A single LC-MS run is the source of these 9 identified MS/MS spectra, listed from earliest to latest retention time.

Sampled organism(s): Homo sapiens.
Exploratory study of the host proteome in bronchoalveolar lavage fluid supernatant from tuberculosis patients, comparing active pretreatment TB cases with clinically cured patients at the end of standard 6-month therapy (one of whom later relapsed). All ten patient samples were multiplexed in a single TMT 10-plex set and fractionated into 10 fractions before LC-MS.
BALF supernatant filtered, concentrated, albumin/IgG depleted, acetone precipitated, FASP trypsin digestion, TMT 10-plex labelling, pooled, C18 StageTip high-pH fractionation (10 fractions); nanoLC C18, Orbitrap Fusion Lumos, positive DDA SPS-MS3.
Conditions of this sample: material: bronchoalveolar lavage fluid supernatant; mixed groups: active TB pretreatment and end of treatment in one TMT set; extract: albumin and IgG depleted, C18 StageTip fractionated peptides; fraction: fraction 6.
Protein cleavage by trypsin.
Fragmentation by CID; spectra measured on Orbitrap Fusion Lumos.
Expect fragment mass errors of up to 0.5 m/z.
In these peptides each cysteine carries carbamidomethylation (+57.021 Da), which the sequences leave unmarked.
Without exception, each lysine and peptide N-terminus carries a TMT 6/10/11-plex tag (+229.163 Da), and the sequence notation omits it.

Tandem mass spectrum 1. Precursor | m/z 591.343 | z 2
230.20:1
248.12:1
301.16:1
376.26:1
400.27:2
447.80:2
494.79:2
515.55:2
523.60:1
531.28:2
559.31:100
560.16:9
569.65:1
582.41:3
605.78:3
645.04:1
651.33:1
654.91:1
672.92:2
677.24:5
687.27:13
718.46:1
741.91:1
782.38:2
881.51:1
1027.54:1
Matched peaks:
376.26: y1+ +K
400.27: b2+ +AV
582.41: parent-H2O++
Rank 1: AVMGAM(+15.99)K [85%]; or something else [15%]
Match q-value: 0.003
Residues the ladder does not order: A1-V2, M3-M6

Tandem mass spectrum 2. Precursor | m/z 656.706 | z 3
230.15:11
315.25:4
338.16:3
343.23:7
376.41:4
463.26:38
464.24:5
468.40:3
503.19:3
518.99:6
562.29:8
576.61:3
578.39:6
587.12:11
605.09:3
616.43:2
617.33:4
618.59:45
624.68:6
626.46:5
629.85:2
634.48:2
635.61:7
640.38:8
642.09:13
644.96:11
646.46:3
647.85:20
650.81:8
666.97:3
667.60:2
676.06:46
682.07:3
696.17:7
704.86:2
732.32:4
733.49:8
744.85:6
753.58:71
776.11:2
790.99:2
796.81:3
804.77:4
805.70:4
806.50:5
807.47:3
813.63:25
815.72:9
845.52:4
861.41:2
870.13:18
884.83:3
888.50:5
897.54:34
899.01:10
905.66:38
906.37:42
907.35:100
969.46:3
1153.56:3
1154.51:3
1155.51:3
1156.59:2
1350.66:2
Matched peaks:
376.41: y1+ +K
463.26: y2+ +S
578.39: y3+ +N(+0.98)
468.40: y4++ +K
518.99: y5++ +T
562.29: y6++ +S
1350.66: y8+ +NL
676.06: y8++
733.49: y9++ +D
813.63: y10++ +C
343.23: b1+ +L
503.19: b2+ +C
732.32: b4+ +DN
845.52: b5+ +L
753.58: b9++
796.81: b10++ +S
315.25: a1+
618.59: y7++ or b3+
464.24: y2+ isotope
Rank 1: LCDNLSTKN(+0.98)SK [99%]
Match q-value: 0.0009
Residues the ladder does not order: none

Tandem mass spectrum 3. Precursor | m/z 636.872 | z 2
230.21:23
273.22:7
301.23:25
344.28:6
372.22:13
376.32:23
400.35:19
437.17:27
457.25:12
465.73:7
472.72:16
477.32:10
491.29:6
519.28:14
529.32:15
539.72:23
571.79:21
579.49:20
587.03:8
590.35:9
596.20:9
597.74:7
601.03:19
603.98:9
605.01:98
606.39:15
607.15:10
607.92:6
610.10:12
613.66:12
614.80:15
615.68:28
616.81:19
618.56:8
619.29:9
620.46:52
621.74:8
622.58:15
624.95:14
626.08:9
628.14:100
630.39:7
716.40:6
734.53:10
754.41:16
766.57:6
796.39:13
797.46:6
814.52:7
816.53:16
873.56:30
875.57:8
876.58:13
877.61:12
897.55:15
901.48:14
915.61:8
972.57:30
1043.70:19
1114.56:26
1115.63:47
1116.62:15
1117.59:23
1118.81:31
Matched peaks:
376.32: y1+ +K
754.41: y4+ +SQY
901.48: y5+ +F
972.57: y6+ +A
301.23: b1+ +A
372.22: b2+ +A
519.28: b3+ +F
606.39: b4+ +S
734.53: b5+ +Q
897.55: b6+ +Y
716.40: b5-H2O+
273.22: a1+
344.28: a2+
491.29: a3+
628.14: parent-H2O++
Rank 1: AAFSQYK [99%]
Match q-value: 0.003
Residues the ladder does not order: none

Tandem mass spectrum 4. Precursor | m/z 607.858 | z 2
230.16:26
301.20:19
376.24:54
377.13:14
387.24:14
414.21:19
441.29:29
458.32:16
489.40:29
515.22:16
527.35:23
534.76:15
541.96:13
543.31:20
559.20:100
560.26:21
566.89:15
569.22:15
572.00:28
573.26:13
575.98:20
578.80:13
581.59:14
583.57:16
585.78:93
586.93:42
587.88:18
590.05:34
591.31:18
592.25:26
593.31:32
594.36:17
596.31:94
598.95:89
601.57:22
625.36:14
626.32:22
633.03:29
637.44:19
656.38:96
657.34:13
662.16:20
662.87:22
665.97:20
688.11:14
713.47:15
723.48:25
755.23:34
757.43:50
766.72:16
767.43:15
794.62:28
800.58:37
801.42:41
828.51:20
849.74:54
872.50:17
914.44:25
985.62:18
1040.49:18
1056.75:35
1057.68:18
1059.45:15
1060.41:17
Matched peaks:
559.20: y4+
801.42: y6+ +LE
914.44: y7+ +L
301.20: b1+ +A
414.21: b2+ +L
527.35: b3+ +L
656.38: b4+ +E
757.43: b5+ +T
1040.49: b7+ +PW
598.95: parent-H2O++
560.26: y4+ isotope
657.34: b4+ isotope
Rank 1: ALLETPWR [99%]
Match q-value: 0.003
Residues the ladder does not order: P6-W7

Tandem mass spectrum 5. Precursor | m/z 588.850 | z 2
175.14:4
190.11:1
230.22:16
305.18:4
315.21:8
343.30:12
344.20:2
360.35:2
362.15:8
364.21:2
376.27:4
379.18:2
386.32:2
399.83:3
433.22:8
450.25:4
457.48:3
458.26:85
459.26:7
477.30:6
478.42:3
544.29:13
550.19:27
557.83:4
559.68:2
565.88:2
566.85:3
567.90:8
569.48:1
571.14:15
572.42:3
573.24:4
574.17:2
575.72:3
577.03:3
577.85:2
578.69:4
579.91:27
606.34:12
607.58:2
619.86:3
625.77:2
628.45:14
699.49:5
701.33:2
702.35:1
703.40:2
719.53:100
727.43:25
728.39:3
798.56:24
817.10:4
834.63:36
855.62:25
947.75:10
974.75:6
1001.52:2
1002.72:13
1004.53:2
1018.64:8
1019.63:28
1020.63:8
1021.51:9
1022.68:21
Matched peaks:
175.14: y1+ +R
379.18: y3+ +GF
450.25: y4+ +A
606.34: y6+ +GV
719.53: y7+ +I
834.63: y8+ +D
343.30: b1+ +I
458.26: b2+ +D
571.14: b3+ +I
628.45: b4+ +G
727.43: b5+ +V
798.56: b6+ +A
855.62: b7+ +G
1002.72: b8+ +F
305.18: y2-NH3+
362.15: y3-NH3+
433.22: y4-NH3+
315.21: a1+
699.49: a5+
579.91: parent-H2O++
459.26: b2+ isotope
728.39: b5+ isotope
Rank 1: IDIGVAGFR [99%]
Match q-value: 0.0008
Residues the ladder does not order: none

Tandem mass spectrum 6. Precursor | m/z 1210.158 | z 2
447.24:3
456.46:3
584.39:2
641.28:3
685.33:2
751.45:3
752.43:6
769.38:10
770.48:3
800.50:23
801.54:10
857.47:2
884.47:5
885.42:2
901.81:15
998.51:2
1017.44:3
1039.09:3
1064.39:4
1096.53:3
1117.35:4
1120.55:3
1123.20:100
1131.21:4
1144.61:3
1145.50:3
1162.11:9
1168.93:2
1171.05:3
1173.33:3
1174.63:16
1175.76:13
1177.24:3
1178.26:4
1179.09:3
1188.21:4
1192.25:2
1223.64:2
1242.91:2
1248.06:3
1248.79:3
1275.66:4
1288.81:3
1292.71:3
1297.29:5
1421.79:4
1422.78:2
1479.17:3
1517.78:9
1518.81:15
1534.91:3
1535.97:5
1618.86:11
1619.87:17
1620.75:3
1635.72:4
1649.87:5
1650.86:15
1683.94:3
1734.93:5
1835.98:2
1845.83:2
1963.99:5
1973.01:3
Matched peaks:
447.24: y2+ +AK
584.39: y3+ +H
770.48: y5+ +Q(+0.98)G
1292.71: y9+
1518.81: y11+ +PE
1619.87: y12+ +T
1734.93: y13+ +D
1963.99: y15+ +TQ
1039.09: y16++ +L
456.46: b2+ +IL
685.33: b4+ +TQ
800.50: b5+ +D
1534.91: b11+
1649.87: b12+ +D
1835.98: b14+ +Q(+0.98)G
1973.01: b15+ +H
752.43: y5-H2O+
1275.66: y9-NH3+
1845.83: y14-NH3+
884.47: b6-NH3+
1517.78: b11-NH3+
801.54: b5+ isotope
1620.75: y12+ isotope
Rank 1: ILTQDTPEFFIDQ(+0.98)GHAK [85%]; or something else [15%]
Residues the ladder does not order: T3-Q4, P7-E8, F9-I11, Q13-G14, A16-K17

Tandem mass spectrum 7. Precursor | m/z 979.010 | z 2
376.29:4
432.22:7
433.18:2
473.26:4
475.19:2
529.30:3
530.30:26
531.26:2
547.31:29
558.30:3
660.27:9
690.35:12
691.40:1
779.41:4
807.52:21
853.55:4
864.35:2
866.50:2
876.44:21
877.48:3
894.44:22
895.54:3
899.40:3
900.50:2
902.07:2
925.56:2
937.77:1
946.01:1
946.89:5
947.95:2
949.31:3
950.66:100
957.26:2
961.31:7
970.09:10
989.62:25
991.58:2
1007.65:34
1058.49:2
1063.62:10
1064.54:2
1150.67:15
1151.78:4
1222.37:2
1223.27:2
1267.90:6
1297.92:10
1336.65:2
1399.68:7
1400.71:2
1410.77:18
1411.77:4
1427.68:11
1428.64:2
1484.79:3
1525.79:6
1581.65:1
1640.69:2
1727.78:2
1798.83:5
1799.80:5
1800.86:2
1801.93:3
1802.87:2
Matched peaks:
376.29: y1+ +K
530.30: y3+ +PG
690.35: y4+ +C
853.55: y5+ +Y
950.66: y6+ +P
1063.62: y7+ +L
1150.67: y8+ +S
1297.92: y9+ +F
1410.77: y10+ +L
1525.79: y11+ +D
432.22: b2+ +SD
547.31: b3+ +D
660.27: b4+ +L
807.52: b5+ +F
894.44: b6+ +S
1007.65: b7+ +L
1267.90: b9+ +PY
1427.68: b10+ +C
529.30: b3-H2O+
876.44: b6-H2O+
989.62: b7-H2O+
779.41: a5+
866.50: a6+
1399.68: a10+
970.09: parent-H2O++
531.26: y3+ isotope
691.40: y4+ isotope
877.48: b6-H2O+ isotope
895.54: b6+ isotope
1064.54: y7+ isotope
1151.78: y8+ isotope
1411.77: y10+ isotope
1428.64: b10+ isotope
Rank 1: SDDLFSLPYCPGK [99%]
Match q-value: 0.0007
Residues the ladder does not order: S1-D2, P11-G12

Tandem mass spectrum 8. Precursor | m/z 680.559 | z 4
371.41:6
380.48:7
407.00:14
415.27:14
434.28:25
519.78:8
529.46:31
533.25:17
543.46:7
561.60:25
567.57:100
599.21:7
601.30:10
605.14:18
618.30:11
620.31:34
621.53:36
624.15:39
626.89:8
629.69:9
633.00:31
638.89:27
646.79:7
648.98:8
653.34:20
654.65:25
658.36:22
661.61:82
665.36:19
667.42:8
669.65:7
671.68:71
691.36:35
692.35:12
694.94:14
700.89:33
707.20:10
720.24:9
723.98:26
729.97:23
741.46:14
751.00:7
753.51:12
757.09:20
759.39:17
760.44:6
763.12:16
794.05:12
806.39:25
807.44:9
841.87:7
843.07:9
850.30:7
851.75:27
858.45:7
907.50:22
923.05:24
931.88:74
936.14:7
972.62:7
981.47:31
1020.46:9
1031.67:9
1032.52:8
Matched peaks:
434.28: y3+ +VCR
533.25: y4+ +V
620.31: y5+ +S
691.36: y6+ +A
806.39: y7+ +D
907.50: y8+ +T
1020.46: y9+ +L
794.05: y13++
1031.67: y17++
415.27: b2+ +GQ
601.30: b3+ +W
658.36: b4+ +G
759.39: b5+ +T
858.45: b6+ +V
850.30: b12++
692.35: y6+ isotope
760.44: b5+ isotope
807.44: y7+ isotope
Rank 1: GQWGTVCDNLWDLTDASVVCR plus a calcium ion in place of two protons (+37.947 Da), site not determined [90%]

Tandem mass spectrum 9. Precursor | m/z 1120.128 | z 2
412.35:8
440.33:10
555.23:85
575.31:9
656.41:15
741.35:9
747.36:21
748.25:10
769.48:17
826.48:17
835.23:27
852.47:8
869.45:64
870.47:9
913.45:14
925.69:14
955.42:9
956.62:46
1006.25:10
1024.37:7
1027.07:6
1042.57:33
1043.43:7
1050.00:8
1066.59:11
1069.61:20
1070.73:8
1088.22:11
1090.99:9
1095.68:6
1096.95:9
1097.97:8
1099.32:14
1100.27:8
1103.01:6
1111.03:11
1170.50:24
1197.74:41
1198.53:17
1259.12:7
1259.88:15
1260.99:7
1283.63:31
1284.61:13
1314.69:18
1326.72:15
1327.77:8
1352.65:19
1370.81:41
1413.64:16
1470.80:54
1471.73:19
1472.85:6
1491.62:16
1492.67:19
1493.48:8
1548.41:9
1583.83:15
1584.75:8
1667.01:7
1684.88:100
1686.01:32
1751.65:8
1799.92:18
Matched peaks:
869.45: y9+
956.62: y10+ +S
1069.61: y11+ +L
1197.74: y13+ +GA
1326.72: y14+ +E
1413.64: y15+ +S
1470.80: y16+ +G
1583.83: y17+ +L
1684.88: y18+ +T
1799.92: y19+ +D
440.33: b2+ +PL
555.23: b3+ +D
656.41: b4+ +T
769.48: b5+ +L
826.48: b6+ +G
913.45: b7+ +S
1042.57: b8+ +E
1170.50: b10+ +GA
1283.63: b11+ +L
1370.81: b12+ +S
852.47: y9-NH3+
1667.01: y18-H2O+
1352.65: b12-H2O+
412.35: a2+
741.35: a5+
1111.03: parent-H2O++
870.47: y9+ isotope
1043.43: b8+ isotope
1070.73: y11+ isotope
1284.61: b11+ isotope
1327.77: y14+ isotope
1471.73: y16+ isotope
1584.75: y17+ isotope
1686.01: y18+ isotope
Rank 1: PLDTLGSEGALSPGGVASLLR [99%]
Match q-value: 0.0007
Residues the ladder does not order: P1-L2, G9-A10, P13-R21